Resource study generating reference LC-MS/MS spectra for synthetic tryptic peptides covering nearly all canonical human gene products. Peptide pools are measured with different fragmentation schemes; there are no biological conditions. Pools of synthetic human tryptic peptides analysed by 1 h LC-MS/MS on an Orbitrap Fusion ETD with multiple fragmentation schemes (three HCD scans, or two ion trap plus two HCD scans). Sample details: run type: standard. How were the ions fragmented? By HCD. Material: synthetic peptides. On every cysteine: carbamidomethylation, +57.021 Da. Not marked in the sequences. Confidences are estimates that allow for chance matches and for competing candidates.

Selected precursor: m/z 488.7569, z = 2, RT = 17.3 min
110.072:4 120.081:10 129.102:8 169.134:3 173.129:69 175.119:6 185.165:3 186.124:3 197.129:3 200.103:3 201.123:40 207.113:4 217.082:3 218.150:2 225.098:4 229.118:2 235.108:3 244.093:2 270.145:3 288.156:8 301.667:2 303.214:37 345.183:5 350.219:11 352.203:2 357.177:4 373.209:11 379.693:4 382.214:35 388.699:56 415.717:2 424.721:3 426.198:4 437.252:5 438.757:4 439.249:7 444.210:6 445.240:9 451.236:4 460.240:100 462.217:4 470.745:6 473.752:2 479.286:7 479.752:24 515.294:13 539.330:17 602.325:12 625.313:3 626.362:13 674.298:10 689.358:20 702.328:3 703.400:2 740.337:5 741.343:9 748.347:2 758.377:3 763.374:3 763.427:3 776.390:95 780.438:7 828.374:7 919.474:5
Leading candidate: SLSSSPDKR
Assignment confidence: 99%
Mods: none; Monoisotopic mass: 975.4985 Da; Precursor error: +0.7 ppm; Measured neutral mass: 975.499 Da; Order taken from the database: P6-D7
Fragment annotation: 776.390 is y7, 173.129 is a2, 388.699 is y7 2+, 201.123 is b2, 303.214 is y2, 479.752 is parent-H2O 2+, 689.358 is y6, 515.294 is y4, 602.325 is y5, 674.298 is b7, 445.240 is y8 2+, 288.156 is b3, 175.119 is y1, 444.210 is b5-H2O, 345.183 is y6 2+, 462.217 is b5, 379.693 is y7-H2O 2+, 357.177 is b4-H2O, 758.377 is y7-H2O, 270.145 is b3-H2O, 301.667 is y5 2+
Further peaks fit a co-eluting peptide: VLHSPPAVR/2 at m/z 488.29, with 350.219 is b3, 437.252 is b4, 539.330 is y5, 626.362 is y6